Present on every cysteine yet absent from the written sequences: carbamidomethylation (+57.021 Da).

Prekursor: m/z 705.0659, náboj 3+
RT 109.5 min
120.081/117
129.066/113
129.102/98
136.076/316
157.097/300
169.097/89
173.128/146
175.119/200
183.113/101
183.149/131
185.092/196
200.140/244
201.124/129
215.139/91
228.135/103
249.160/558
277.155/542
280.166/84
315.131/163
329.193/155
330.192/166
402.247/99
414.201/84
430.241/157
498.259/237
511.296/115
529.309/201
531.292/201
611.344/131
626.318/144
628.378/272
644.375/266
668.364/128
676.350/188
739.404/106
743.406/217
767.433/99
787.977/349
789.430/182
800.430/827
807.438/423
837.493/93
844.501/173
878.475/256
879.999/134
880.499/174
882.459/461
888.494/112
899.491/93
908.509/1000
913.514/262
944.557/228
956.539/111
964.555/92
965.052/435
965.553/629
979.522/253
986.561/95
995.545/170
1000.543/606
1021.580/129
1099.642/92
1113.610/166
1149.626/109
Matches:
1) SPLGASRPVVGLTAYLEQVR: 99%
Theoretical neutral mass: 2112.1691 Da
Mass error: +3.2 ppm
Intensity explained: 40%
Cleavages seen: 12 of 19
From protein: Putative glutamine amidotransferase Rv2859c (Rv2859c, O33341)
Residues: 59-78
Protein's organism: Mycobacterium tuberculosis
Identified fragments: imm(Y) = 136.076, a2 = 157.097, y1 = 175.119, b2 = 185.092, b3-H2O = 280.166, y3 = 402.247, b11^2 = 511.296, y4 = 531.292, y5 = 644.375, y6-H2O = 789.430, y6 = 807.438, y7 = 878.475, y16^2 = 879.999, y16^2 iso1 = 880.499, y17^2 = 908.509, y18-NH3^2 = 956.539, b10 = 964.555, y18^2 = 965.052, y18^2 iso1 = 965.553, y8 = 979.522, b11 = 1021.580, y10 = 1149.626

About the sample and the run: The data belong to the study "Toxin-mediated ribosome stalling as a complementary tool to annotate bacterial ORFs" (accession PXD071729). The origin of the sample is Mycobacterium tuberculosis H37Rv. Protein cleavage by trypsin. The experiment used Orbitrap Eclipse as its mass spectrometer.